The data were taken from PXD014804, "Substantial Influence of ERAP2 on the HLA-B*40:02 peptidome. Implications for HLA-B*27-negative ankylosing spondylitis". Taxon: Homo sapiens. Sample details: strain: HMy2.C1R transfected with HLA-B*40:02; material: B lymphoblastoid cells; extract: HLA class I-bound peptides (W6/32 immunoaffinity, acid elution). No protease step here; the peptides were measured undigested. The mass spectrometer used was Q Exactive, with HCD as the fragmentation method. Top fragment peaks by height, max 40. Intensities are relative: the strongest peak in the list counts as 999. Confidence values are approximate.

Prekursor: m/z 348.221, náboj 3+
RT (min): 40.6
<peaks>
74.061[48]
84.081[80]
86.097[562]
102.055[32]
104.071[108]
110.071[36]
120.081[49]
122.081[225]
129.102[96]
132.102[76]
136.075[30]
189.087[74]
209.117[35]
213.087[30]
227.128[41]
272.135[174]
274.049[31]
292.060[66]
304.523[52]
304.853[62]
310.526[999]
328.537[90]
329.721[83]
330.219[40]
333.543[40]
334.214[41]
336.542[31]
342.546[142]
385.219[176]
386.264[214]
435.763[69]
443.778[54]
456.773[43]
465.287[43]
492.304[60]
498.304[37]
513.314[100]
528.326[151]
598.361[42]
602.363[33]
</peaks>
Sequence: RDLLTRRL (confidence 99%)
Mods: none
Formula: C44H83N17O12
Matched intensity: 39%
Backbone bonds with an ion: 5 of 7
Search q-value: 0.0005
Taxon: Homo sapiens
Neutral mass: 1041.641 Da
Matched peaks: 74.06 -> imm. T, 86.10 -> imm. L/I, 132.10 -> y1+, 272.14 -> b2+, 329.72 -> y5++, 342.55 -> prec-NH3+++, 385.22 -> b3+, 386.26 -> y6++, 443.78 -> y7++, 498.30 -> b4+, 528.33 -> y4-NH3+